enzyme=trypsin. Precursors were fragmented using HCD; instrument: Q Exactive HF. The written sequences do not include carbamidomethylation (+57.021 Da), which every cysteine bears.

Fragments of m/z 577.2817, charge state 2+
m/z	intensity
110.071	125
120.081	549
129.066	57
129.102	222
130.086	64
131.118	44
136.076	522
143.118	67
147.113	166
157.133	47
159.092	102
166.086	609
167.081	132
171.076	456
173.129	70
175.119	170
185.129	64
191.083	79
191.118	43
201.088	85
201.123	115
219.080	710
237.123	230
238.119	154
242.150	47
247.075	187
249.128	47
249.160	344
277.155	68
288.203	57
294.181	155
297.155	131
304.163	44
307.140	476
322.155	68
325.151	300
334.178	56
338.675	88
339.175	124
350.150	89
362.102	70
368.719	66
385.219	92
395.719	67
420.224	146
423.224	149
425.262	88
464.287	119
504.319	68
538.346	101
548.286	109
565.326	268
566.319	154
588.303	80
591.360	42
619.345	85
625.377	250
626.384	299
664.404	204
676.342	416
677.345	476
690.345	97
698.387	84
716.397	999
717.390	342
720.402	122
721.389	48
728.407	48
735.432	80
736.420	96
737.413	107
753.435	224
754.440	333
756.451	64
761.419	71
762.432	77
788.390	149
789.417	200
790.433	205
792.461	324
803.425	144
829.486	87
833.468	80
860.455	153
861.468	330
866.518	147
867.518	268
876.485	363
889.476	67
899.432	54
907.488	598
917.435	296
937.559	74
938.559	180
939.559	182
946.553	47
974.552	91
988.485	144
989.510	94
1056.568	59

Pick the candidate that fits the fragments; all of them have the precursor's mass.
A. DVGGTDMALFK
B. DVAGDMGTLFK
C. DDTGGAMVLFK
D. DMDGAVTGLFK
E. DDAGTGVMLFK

DMDGAVTGLFK, choice D. Matched b and y fragment ions: 2 for A, 3 for B, 2 for C, 8 for D and 2 for E.

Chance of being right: 99%
Interpreted peaks:
- y1, 147.113
- y2, 294.181
- y4, 464.287
- y6, 664.404
- y8, 792.461
- y9, 907.488
- b2, 247.075
- b3, 362.102
- y1-H2O, 129.102
- y1-NH3, 130.086
- y2-NH3, 277.155
- y9-H2O, 889.476
- a2, 219.080
- imm(F), 120.081
Looks chimeric with: RLDYQIALQSLHLR, 3+, precursor 576.00. Ions: y1 175.119, y2 288.203, b3 385.219, y3 425.262, y4 538.346, b4 548.286, y5 625.377, b5 676.342, y6 753.435, y7 866.518, y8 937.559